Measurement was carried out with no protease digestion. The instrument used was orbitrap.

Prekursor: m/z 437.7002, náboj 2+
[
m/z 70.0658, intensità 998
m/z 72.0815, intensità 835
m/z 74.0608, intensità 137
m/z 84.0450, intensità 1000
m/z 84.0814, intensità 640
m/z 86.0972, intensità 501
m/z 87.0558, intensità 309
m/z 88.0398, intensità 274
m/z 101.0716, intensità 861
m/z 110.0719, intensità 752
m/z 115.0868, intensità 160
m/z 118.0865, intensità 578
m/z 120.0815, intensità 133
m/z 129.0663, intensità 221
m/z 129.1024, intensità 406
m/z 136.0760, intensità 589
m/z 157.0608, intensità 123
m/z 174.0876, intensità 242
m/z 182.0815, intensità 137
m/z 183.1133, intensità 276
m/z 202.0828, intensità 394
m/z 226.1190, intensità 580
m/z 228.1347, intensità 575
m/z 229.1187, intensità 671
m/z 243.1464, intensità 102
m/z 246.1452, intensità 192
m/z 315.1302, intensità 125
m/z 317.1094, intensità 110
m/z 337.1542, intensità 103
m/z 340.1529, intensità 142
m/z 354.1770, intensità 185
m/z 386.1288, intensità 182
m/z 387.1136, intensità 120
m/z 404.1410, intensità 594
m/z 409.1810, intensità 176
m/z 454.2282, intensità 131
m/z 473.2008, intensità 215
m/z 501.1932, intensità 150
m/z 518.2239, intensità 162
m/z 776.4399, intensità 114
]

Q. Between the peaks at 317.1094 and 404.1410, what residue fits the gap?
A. The gap is 87.0316, which matches serine (S), residue mass 87.0320.

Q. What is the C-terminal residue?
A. Valine (V)

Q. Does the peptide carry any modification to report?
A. None to report.

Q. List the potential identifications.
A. NSDSPQQV (confident)

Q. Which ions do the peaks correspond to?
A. 118.0865 y1 | 246.1452 y2 | 202.0828 b2 | 317.1094 b3 | 404.1410 b4 | 501.1932 b5 | 228.1347 y2-H2O | 229.1187 y2-NH3 | 454.2282 y4-NH3 | 386.1288 b4-H2O | 387.1136 b4-NH3 | 87.0558 a1 | 174.0876 a2 | 473.2008 a5 | 354.1770 int PQQ | 70.0658 P immonium | 72.0815 V immonium | 84.0450 Q-NH3 immonium | 88.0398 D immonium | 101.0716 Q immonium

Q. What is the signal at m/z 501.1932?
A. You are looking at b5 at m/z 501.1932, which corresponds to the first 5 residues (NSDSP), charge 1+.

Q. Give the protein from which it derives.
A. Cap-specific mRNA (nucleoside-2'-O-)-methyltransferase 2 (CMTR2, Q8IYT2), residues 714 to 721.

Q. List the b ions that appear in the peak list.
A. b2, b3, b4 and b5.